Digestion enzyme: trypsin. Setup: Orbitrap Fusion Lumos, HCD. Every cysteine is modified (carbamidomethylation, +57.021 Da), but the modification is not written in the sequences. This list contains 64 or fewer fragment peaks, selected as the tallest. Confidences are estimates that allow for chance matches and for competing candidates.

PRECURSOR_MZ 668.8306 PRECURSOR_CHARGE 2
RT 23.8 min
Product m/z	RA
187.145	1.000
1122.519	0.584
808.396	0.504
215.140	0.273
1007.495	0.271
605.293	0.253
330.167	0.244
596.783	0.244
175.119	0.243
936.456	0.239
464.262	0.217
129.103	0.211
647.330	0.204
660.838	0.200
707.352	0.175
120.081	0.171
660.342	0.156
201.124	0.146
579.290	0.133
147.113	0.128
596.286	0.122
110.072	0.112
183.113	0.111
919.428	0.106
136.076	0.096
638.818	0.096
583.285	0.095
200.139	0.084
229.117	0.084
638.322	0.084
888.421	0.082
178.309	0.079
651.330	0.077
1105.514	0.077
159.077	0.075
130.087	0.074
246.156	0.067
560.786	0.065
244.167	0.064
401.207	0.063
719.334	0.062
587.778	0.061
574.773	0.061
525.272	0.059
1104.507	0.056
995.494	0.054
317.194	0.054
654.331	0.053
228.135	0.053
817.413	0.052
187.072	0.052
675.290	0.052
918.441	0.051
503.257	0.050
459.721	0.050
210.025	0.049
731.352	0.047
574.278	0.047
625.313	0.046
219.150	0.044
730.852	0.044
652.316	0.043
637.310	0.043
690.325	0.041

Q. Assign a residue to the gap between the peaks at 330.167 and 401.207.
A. The spacing comes out at 71.040. That corresponds to alanine (A), residue mass 71.037.

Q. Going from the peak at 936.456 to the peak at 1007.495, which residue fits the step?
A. The gap is 71.039, which matches alanine (A), residue mass 71.037.

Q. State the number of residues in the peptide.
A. 12 residues.

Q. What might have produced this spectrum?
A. TLDAQTQDFAAR [firm]

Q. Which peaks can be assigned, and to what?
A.
immonium F	120.081
internal DA-28	159.077
y1	175.119
internal DA	187.072
a2	187.145
internal LD-28	201.124
b2	215.140
internal LD	229.117
y2	246.156
y3	317.194
b3	330.167
b4	401.207
y8-18^2	459.721
y4	464.262
y5	579.290
y6-17	690.325
y6	707.352
y7	808.396
y8-18	918.441
y8-17	919.428
y8	936.456
y9	1007.495
y10-18	1104.507
y10-18 iso1	1105.514
y10	1122.519

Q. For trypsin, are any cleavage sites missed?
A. There are none.

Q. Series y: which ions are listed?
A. y1, y2, y3, y4, y5, y6, y7, y8, y9 and y10.

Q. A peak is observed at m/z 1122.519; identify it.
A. That's y10 at m/z 1122.519, in other words the last 10 residues (DAQTQDFAAR), charge 1+.

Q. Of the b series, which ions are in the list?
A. b2, b3 and b4.